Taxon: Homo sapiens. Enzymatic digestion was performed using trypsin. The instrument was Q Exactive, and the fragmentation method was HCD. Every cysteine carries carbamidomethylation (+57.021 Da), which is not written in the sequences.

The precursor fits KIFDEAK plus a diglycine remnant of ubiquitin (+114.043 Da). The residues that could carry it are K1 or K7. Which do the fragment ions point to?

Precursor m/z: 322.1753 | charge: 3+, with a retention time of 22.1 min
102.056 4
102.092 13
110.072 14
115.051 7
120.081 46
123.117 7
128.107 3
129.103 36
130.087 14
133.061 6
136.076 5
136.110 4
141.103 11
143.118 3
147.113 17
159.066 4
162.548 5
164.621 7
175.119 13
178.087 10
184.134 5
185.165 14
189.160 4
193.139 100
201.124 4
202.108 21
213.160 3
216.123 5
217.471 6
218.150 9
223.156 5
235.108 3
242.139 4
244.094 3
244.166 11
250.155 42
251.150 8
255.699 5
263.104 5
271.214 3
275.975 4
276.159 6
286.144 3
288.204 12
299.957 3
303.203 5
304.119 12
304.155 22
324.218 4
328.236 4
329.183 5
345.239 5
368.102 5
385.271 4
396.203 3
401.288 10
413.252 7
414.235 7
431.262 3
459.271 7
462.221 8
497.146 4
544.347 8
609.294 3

A fit to y1 at 147.113, y2 at 218.150 and y4 at 462.221 is obtained with K1 and not with K7. Answer: K1 (K[+114.0429]IFDEAK).

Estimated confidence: 98%
Peaks accounted for: y1 at 147.113 | y2 at 218.150 | y4 at 462.221 | y5 at 609.294 | y1-18 at 129.103 | y1-17 at 130.087 | y2-17 at 201.124 | y3-18 at 329.183 | a2 at 328.236 | Imm-E at 102.056 | Imm-F at 120.081